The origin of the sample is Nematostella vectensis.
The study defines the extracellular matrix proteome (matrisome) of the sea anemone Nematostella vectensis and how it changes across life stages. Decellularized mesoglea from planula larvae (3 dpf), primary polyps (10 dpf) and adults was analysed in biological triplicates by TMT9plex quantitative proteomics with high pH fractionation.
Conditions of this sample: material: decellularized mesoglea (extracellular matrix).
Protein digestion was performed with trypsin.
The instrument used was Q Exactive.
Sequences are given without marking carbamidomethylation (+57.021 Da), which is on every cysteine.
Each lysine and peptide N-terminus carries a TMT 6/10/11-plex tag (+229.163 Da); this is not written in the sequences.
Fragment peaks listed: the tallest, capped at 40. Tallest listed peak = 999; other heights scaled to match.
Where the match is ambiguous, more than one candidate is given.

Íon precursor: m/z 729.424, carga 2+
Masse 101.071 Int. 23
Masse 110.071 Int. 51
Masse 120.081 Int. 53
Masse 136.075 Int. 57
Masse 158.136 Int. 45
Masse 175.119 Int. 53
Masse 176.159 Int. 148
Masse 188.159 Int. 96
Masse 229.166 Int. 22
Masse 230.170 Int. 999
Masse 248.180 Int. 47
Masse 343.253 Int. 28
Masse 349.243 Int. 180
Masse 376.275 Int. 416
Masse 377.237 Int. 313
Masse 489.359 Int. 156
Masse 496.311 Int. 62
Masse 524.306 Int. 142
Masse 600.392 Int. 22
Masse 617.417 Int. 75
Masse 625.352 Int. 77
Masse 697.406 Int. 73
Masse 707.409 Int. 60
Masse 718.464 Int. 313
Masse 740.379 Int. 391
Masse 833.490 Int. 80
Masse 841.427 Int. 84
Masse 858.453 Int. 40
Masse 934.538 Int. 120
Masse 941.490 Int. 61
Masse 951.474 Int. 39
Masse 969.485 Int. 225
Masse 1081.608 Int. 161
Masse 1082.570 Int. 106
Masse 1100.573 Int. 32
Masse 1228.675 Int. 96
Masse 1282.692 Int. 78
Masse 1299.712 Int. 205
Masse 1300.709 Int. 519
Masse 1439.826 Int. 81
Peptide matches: {"FFTDTQIK": "99%"}
Mods: only the fixed ones
Formula: C63[13C]8H110N12[15N]2O18
Theoretical neutral mass: 1456.8332 Da
Bond coverage: 7 of 7
Neutral mass: 1456.833 Da
Order not fixed by the main ion series: none
Ions assigned: Imm-Q 101.071; Imm-F 120.081; intact tag 230.170; a1 349.243; y1 376.275; b1 377.237; y2 489.359; a2 496.311; b2 524.306; y3-NH3 600.392; y3 617.417; b3 625.352; y4 718.464; b4 740.379; y5 833.490; b5 841.427; y6 934.538; a6 941.490; b6-H2O 951.474; b6 969.485; y7 1081.608; b7 1082.570